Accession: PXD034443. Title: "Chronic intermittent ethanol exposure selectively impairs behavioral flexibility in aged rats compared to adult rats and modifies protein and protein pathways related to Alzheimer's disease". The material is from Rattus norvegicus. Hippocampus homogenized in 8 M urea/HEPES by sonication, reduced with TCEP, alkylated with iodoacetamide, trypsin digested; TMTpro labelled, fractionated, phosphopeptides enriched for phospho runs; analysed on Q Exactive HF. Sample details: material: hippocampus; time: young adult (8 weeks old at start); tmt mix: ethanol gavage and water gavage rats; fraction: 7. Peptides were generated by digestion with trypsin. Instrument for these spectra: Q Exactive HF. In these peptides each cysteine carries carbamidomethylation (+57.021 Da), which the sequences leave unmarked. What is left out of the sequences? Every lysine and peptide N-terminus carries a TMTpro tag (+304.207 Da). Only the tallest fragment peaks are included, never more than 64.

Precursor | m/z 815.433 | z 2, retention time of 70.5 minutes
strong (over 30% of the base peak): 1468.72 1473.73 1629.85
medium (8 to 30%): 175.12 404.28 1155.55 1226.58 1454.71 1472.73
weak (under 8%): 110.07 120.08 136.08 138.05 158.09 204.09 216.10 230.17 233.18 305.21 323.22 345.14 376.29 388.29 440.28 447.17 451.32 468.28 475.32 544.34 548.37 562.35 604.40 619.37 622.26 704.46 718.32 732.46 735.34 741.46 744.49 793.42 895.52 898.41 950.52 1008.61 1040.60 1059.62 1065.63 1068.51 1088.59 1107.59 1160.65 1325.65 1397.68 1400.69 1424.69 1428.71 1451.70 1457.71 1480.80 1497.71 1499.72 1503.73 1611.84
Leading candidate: VASGLYLGTCER
Confidence in the match: 0.99
Chemical formula: C64[13C]7H117N17[15N]2O22S
Bonds covered: 9 of 11
Source protein: Heparan sulfate proteoglycan 2 (Hspg2, F1LTJ5)
Organism: Rattus norvegicus
Matched peaks: 136.08 = immonium Y, 158.09 = y1-NH3, 175.12 = y1, 216.10 = int(ASG), 305.21 = cleaved tag, 376.29 = a1, 404.28 = b1, 447.17 = y3-NH3, 475.32 = b2, 544.34 = b3-H2O, 562.35 = b3, 619.37 = b4, 622.26 = y5, 704.46 = a5, 718.32 = y6-NH3, 732.46 = b5, 735.34 = y6, 895.52 = b6, 898.41 = y7, 1008.61 = b7, 1065.63 = b8, 1068.51 = y9, 1155.55 = y10, 1226.58 = y11, 1629.85 = precursor